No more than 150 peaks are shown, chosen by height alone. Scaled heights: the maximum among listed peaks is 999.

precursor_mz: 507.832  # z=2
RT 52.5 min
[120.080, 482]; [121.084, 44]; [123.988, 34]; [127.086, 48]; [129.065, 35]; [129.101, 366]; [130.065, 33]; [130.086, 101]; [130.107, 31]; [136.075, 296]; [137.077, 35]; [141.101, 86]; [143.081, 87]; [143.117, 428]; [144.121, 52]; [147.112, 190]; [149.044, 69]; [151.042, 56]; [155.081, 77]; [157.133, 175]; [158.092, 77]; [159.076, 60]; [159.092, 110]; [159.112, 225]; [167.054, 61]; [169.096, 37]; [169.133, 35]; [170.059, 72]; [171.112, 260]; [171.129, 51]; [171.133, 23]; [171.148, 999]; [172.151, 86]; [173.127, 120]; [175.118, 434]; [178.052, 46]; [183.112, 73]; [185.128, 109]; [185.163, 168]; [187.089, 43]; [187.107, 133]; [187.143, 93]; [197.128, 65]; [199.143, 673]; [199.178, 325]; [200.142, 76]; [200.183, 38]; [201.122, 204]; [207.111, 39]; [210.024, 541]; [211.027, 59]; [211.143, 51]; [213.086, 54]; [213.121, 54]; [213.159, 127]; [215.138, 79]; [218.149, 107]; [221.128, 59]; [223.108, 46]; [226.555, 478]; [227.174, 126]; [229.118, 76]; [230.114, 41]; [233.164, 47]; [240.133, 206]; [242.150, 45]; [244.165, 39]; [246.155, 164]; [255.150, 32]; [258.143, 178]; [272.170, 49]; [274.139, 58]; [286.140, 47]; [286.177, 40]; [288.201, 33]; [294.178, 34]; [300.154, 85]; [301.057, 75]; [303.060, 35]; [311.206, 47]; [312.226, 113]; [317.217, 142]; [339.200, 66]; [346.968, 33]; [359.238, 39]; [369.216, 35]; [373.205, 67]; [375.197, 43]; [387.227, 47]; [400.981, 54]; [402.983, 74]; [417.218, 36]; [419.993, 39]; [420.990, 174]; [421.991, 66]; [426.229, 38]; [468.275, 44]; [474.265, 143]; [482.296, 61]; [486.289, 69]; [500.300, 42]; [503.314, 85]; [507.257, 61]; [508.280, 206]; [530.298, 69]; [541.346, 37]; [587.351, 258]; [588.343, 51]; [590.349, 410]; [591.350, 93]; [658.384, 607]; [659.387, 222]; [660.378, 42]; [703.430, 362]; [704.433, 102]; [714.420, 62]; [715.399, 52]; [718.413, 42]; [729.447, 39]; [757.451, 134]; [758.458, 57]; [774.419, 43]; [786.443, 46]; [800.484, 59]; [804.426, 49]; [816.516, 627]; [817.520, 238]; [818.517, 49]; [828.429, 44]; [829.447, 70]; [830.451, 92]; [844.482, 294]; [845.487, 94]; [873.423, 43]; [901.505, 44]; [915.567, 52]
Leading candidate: VVLISSVVAK
ID confidence: near certain
Formula: C47H87N11O13
Theoretical neutral mass: 1013.6485 Da
Matched intensity: 31%
Bonds covered: 7 of 9
Order not fixed by the main ion series: S6-V7
Assignments: 129.101 (y1-H2O) | 130.086 (y1-NH3) | 130.107 (y1-H2O 13C) | 147.112 (y1) | 171.148 (a2) | 172.151 (a2 13C) | 199.143 (b2) | 201.122 (y2-NH3) | 218.149 (y2) | 274.139 (internal SSV) | 286.177 (internal SVV) | 312.226 (b3) | 317.217 (y3) | 373.205 (internal SSVV) | 486.289 (y5-NH3) | 503.314 (y5) | 590.349 (y6) | 591.350 (y6 13C) | 703.430 (y7) | 704.433 (y7 13C) | 816.516 (y8) | 817.520 (y8 13C) | 818.517 (y8 13C2)

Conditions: Proteolysis was carried out with trypsin. Spectra were acquired by HCD fragmentation; the instrument was Orbitrap Exploris 480.